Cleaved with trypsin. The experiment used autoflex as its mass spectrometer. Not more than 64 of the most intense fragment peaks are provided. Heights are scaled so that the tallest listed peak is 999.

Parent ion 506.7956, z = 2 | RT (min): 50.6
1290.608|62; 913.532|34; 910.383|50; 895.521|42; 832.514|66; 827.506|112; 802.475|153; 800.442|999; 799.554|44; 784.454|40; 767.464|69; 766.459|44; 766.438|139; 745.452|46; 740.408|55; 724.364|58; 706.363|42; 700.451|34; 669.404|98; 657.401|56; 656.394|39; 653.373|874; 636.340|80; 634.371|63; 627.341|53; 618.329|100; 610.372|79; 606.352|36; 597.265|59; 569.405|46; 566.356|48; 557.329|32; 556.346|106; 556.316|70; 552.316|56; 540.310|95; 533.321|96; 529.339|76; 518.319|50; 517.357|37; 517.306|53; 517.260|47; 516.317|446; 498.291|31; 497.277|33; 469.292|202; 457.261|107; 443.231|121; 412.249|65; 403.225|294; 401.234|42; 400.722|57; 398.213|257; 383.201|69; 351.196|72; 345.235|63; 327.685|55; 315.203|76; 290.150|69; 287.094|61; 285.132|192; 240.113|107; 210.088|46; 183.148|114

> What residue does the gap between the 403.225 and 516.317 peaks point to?
Delta = 113.092; match: leucine or isoleucine (L/I) (residue mass 113.084).

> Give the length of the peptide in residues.
Residue count: 8.

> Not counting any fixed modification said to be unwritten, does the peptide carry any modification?
Nope.

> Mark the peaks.
- 290.150: y2 +DR
- 403.225: y3 +L
- 516.317: y4 +L
- 653.373: y5 +H
- 800.442: y6 +F
- 400.722: y6^2
- 913.532: y7 +L
- 457.261: y7^2
- 497.277: b4
- 610.372: b5 +L
- 636.340: y5-NH3
- 895.521: y7-H2O
- 469.292: a4
- 498.291: prec-NH3^2

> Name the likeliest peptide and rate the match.
VLFHLLDR
Conf.: confident, 99%

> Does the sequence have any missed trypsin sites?
Missed sites: 0.

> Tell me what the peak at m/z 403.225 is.
The identity of the m/z 403.225 peak is y3: the last 3 residues (LDR), charge 1+.

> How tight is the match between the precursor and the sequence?
The deviation from the calculated m/z of 506.8006 is -9.8 ppm.